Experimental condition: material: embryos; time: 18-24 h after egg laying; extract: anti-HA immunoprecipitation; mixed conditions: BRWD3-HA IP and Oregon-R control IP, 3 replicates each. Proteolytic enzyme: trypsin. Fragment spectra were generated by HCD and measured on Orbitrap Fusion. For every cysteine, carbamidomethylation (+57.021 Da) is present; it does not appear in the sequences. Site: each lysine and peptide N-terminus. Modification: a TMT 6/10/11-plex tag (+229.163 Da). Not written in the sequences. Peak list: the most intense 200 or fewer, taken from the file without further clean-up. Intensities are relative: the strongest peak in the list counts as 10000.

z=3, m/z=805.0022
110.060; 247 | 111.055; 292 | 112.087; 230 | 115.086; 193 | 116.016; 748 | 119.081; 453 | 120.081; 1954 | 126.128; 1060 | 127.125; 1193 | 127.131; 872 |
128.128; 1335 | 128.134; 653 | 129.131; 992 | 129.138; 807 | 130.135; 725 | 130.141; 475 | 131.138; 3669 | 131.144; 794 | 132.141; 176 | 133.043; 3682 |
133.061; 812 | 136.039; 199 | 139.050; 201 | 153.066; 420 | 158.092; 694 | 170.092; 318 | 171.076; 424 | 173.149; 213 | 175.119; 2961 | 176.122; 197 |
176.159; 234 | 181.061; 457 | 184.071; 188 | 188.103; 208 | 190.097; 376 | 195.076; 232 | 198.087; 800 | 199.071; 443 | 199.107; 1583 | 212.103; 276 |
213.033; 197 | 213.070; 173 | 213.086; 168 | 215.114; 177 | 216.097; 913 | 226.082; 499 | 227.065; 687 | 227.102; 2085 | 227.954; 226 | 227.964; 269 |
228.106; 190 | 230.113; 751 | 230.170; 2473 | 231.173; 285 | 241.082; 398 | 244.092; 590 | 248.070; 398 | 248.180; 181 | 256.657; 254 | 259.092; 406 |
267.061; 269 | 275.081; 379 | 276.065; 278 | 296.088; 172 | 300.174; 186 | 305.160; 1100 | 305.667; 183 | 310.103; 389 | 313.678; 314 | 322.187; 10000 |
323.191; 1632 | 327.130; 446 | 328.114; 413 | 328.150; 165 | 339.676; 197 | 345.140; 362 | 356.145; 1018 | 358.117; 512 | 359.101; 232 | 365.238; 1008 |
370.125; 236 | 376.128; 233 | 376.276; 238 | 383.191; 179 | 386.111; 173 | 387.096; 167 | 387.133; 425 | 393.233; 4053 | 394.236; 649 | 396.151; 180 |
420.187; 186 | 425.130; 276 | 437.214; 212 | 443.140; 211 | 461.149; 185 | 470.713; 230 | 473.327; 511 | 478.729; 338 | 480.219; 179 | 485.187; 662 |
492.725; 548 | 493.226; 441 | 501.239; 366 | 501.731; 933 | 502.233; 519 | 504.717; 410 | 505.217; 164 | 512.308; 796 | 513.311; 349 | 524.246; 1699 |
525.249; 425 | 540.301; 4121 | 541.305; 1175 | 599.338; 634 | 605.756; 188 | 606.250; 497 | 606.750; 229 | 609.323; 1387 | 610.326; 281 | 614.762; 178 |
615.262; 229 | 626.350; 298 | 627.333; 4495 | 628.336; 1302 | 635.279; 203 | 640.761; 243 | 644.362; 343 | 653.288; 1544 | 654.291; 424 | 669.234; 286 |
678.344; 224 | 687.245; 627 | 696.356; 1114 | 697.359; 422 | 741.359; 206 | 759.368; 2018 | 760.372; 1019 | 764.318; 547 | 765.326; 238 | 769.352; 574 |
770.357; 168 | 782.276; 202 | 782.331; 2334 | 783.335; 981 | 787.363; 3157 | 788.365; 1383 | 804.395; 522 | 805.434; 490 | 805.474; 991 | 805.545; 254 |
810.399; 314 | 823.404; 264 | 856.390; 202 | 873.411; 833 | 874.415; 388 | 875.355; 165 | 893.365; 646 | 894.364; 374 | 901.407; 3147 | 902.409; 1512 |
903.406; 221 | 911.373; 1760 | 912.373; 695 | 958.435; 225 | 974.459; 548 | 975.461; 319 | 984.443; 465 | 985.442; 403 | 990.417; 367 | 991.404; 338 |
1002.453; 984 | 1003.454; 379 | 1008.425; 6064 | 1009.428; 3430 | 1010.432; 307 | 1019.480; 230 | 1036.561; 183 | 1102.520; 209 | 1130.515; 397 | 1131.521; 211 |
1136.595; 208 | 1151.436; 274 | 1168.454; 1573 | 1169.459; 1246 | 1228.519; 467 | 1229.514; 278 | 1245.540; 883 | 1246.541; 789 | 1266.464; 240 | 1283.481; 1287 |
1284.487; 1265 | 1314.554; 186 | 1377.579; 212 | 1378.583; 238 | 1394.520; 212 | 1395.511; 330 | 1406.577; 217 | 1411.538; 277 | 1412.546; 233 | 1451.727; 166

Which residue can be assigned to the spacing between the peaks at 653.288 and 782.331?
The peaks are 129.043 apart, matching glutamate (E) with residue mass 129.043.

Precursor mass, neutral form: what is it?
Taking the proton mass 1.00728 off the m/z and then multiplying by 3 gives 2411.985 Da.

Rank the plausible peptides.
YFSCNTQDCPEEESDFR
Confidence: 99%

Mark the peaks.
- y1, 175.119
- y2, 322.187
- y3, 437.214
- y4, 524.246
- y5, 653.288
- y6, 782.331
- y7, 911.373
- y8, 1008.425
- y8++, 504.717
- y9, 1168.454
- y10, 1283.481
- y11, 1411.538
- b1, 393.233
- b2, 540.301
- b3, 627.333
- b4, 787.363
- b5, 901.407
- b6, 1002.453
- b7, 1130.515
- b8, 1245.540
- y1-NH3, 158.092
- y2-NH3, 305.160
- y3-NH3, 420.187
- y5-H2O, 635.279
- y6-H2O, 764.318
- y7-H2O, 893.365
- y8-H2O, 990.417
- y8-NH3, 991.404
- y9-NH3, 1151.436
- y10-NH3, 1266.464
- y11-NH3, 1394.520
- b3-H2O, 609.323
- b4-H2O, 769.352
- b6-H2O, 984.443
- b8-NH3, 1228.519
- a1, 365.238
- a2, 512.308
- a3, 599.338
- a4, 759.368
- a5, 873.411
- a6, 974.459
- a7, 1102.520
- internal NT-CO, 188.103
- internal NT-H2O, 198.087
- internal PE-CO, 199.107
- internal TQ-H2O, 212.103
- internal NT, 216.097
- internal PE, 227.102
- internal TQ, 230.113
- internal EE-H2O, 241.082
- internal QD, 244.092
- internal SC, 248.070
- internal EE, 259.092
- internal CN, 275.081
- internal DC, 276.065
- internal TQD-H2O, 327.130
- internal TQD, 345.140
- internal PEE, 356.145
- internal CNT-H2O, 358.117
- internal CNT, 376.128
- internal CPE, 387.133
- internal EESD, 461.149
- internal PEEE, 485.187
- internal PEEESD, 687.245
- Imm-R-NH3, 112.087
- Imm-F, 120.081
- Imm-C(cam), 133.043
- cleaved tag, 230.170
- reporter, 126.128
- reporter, 127.125
- reporter, 127.131
- reporter, 128.128
- reporter, 128.134
- reporter, 129.131
- reporter, 129.138
- reporter, 130.135
- reporter, 130.141
- reporter, 131.138
- reporter, 131.144
- reporter iso1, 132.141
- y1 iso1, 176.122
- internal PE iso1, 228.106
- cleaved tag iso1, 231.173
- y2 iso1, 323.191
- b1 iso1, 394.236
- y8++ iso1, 505.217
- a2 iso1, 513.311
- y4 iso1, 525.249
- b2 iso1, 541.305
- b3-H2O iso1, 610.326
- b3 iso1, 628.336
- y5 iso1, 654.291
- a4 iso1, 760.372
- y6-H2O iso1, 765.326
- b4-H2O iso1, 770.357
- y6 iso1, 783.335
- b4 iso1, 788.365
- a5 iso1, 874.415
- y7-H2O iso1, 894.364
- b5 iso1, 902.409
- b5 iso2, 903.406
- y7 iso1, 912.373
- a6 iso1, 975.461
- b6-H2O iso1, 985.442
- b6 iso1, 1003.454
- y8 iso1, 1009.428
- y8 iso2, 1010.432
- b7 iso1, 1131.521
- y9 iso1, 1169.459
- b8-NH3 iso1, 1229.514
- b8 iso1, 1246.541
- y10 iso1, 1284.487
- y11-NH3 iso1, 1395.511
- y11 iso1, 1412.546

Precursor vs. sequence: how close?
That is an error of +0.4 ppm, since the calculated m/z is 805.0019.